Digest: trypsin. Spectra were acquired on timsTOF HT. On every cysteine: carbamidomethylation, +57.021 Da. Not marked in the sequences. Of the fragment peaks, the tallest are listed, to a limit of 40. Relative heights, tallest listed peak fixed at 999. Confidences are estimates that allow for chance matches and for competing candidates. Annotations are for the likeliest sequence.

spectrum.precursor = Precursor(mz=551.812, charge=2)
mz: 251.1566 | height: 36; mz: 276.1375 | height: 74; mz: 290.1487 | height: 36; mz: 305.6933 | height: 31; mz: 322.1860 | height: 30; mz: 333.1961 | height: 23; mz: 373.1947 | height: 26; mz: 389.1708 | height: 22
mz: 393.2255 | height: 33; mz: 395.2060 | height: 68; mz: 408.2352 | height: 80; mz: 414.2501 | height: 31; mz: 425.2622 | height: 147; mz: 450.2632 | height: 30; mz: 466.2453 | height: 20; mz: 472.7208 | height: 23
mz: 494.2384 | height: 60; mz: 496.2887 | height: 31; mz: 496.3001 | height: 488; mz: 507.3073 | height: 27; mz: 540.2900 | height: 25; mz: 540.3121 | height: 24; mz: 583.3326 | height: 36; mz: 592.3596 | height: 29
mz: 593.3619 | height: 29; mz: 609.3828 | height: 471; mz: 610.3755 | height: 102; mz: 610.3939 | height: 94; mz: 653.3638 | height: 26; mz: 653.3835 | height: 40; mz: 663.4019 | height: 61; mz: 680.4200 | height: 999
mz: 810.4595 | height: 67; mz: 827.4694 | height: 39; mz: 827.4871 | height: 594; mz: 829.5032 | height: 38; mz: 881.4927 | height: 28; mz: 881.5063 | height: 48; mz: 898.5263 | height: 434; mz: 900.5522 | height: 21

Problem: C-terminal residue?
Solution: R, arginine.

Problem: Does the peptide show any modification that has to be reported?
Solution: No reportable modification.

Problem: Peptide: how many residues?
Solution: Length: 10 residues.

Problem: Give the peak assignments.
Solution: 276.1375 (b3), 290.1487 (int. AFA), 322.1860 (int. IAH), 393.2255 (int. AIAH), 408.2352 (y3-NH3), 414.2501 (y7++), 425.2622 (y3), 466.2453 (a5), 494.2384 (b5), 496.3001 (y4), 592.3596 (y5-NH3), 609.3828 (y5), 680.4200 (y6), 810.4595 (y7-NH3), 827.4871 (y7), 881.4927 (y8-NH3), 898.5263 (y8)

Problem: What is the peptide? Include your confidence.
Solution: GFAFAIAHIR
Assignment confidence: 99%

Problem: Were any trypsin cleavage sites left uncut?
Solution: Zero.